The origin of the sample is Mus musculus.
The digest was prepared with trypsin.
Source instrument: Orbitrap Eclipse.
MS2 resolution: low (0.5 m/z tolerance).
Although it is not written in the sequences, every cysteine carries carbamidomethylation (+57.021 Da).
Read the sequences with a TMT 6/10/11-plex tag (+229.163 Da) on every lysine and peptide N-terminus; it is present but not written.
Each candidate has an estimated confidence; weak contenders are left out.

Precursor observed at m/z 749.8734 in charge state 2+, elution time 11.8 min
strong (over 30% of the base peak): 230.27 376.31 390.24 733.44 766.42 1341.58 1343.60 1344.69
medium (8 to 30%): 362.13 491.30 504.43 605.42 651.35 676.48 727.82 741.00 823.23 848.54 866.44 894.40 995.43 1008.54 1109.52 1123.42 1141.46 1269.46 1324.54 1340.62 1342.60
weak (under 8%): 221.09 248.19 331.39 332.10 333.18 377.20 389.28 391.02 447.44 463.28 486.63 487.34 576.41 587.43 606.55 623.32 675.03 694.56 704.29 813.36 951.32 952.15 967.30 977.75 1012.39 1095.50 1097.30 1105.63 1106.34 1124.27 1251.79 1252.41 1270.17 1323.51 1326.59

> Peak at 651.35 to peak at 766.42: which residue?
Difference 115.07, in line with aspartate (D) (residue mass 115.03).

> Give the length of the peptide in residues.
9 residues.

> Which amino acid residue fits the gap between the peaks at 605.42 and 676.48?
The match is alanine (A): gap 71.06, residue mass 71.04.

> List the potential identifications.
1. CTCDGATQK 99%

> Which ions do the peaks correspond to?
m/z 376.31: y1+
m/z 504.43: y2+
m/z 605.42: y3+
m/z 676.48: y4+
m/z 733.44: y5+
m/z 848.54: y6+
m/z 1008.54: y7+
m/z 1109.52: y8+
m/z 390.24: b1+
m/z 491.30: b2+
m/z 651.35: b3+
m/z 766.42: b4+
m/z 823.23: b5+
m/z 894.40: b6+
m/z 995.43: b7+
m/z 1123.42: b8+
m/z 487.34: y2-NH3+
m/z 587.43: y3-H2O+
m/z 1105.63: b8-H2O+
m/z 362.13: a1+
m/z 463.28: a2+
m/z 623.32: a3+
m/z 866.44: a6+
m/z 1095.50: a8+
m/z 741.00: parent-H2O++
m/z 377.20: y1+ 13C
m/z 606.55: y3+ 13C
m/z 1124.27: b8+ 13C

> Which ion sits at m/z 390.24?
Assignment for m/z 390.24: b1+, i.e. the first residue (C), charge 1+.